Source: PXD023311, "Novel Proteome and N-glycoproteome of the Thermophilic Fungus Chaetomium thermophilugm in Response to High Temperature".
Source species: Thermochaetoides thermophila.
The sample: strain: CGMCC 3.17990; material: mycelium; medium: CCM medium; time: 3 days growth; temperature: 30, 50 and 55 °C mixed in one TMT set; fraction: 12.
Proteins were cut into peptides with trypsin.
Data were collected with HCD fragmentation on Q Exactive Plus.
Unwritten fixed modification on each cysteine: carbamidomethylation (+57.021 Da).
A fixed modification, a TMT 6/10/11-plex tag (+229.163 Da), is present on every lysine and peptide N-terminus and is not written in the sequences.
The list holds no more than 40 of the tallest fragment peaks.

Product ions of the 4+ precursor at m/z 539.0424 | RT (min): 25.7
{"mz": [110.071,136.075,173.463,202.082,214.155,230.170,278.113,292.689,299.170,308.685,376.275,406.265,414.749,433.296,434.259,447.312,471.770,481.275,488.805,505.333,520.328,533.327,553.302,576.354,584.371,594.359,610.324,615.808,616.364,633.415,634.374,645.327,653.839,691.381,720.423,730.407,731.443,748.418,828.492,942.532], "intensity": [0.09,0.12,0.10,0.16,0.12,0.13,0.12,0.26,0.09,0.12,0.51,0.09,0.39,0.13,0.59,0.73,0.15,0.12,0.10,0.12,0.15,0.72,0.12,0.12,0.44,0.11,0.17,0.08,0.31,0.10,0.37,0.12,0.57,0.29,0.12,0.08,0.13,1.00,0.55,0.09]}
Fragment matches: 376.275 = y1 +K | 447.312 = y2 +A | 584.371 = y3 +H | 292.689 = y3^2 | 731.443 = y4 +F | 828.492 = y5 +P | 414.749 = y5^2 | 942.532 = y6 +N | 471.770 = y6^2 | 553.302 = y7^2 +Y | 610.324 = y8^2 +N | 653.839 = y9^2 +S | 434.259 = b2 +GF | 533.327 = b3 +V | 634.374 = b4 +T | 748.418 = b5 +N | 645.327 = y9-NH3^2 | 616.364 = b4-H2O | 730.407 = b5-H2O | 406.265 = a2 | 505.333 = a3 | 720.423 = a5 | 202.082 = internal SN | 278.113 = internal NY | 110.071 = imm(H) | 136.075 = imm(Y) | 230.170 = whole tag
Leading candidate: GFVTNVSNYNPFHAK
Posterior probability: 99%
PTMs: only the fixed ones
Chemical formula: C94[13C]8H151N23[15N]2O26
Calculated mass: 2152.1471 Da
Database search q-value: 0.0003
Source protein: Glucanase (CTHT_0042000, G0SAE6)
Location: 249-263
Species: Chaetomium thermophilum
Observed mass: 2152.140 Da